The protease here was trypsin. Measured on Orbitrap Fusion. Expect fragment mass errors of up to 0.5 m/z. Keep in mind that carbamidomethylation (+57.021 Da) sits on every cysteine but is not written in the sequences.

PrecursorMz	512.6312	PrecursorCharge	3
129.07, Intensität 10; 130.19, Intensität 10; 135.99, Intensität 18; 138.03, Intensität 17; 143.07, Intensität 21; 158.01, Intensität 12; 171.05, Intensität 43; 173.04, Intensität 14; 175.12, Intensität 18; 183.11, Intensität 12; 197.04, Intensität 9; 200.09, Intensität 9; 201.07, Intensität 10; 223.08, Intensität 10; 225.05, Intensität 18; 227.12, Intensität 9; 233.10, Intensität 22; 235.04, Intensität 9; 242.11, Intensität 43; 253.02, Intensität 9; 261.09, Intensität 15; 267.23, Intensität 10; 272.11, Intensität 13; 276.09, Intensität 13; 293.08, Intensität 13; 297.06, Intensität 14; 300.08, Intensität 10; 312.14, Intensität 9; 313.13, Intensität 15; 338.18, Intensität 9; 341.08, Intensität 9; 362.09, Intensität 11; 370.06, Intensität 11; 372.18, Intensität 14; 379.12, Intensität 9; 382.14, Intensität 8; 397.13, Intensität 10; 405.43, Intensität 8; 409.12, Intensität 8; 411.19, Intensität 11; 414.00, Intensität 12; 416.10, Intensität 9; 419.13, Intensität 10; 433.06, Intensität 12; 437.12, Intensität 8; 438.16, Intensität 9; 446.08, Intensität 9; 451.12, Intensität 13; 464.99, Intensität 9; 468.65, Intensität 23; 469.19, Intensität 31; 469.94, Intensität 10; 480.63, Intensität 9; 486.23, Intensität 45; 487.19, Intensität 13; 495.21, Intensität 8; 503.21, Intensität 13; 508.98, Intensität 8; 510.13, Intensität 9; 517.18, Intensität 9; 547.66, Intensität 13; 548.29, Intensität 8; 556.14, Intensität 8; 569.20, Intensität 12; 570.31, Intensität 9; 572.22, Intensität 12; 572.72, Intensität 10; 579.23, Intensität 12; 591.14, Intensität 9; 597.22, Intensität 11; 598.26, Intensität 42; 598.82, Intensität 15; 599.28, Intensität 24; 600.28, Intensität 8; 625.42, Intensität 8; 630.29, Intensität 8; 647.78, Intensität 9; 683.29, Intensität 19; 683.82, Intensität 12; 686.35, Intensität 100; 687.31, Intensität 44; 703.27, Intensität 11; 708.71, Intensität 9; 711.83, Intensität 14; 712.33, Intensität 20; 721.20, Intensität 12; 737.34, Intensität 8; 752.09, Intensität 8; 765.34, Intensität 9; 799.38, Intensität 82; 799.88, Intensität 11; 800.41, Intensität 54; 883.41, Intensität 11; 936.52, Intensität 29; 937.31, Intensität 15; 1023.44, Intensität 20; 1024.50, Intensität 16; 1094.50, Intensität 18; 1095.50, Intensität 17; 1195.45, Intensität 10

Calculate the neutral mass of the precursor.
Result 1534.872 Da; calc: (m/z − 1.00728) × 3.

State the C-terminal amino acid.
Arginine, symbol R.

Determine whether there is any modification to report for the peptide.
The answer is no.

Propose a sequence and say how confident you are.
1) LGAVTASHLSIPLTR [high, 90%]

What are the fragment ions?
175.12: y(1)+
276.09: y(2)+
486.23: y(4)+
599.28: y(5)+
686.35: y(6)+
799.38: y(7)+
936.52: y(8)+
1023.44: y(9)+
1094.50: y(10)+
547.66: y(10)++
598.26: y(11)++
647.78: y(12)++
683.29: y(13)++
711.83: y(14)++
171.05: b(2)+
242.11: b(3)+
341.08: b(4)+
737.34: b(8)+
158.01: y(1)-NH3+
372.18: y(3)-NH3+
495.21: b(6)-H2O+
143.07: a(2)+
313.13: a(4)+ or y(8)+++
469.19: b(10)++ or y(8)++
487.19: y(4)+ isotope
687.31: y(6)+ isotope
1024.50: y(9)+ isotope

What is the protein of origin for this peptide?
Endonuclease MutS2 (mutS2, Q10ZB7), residues 27 to 41.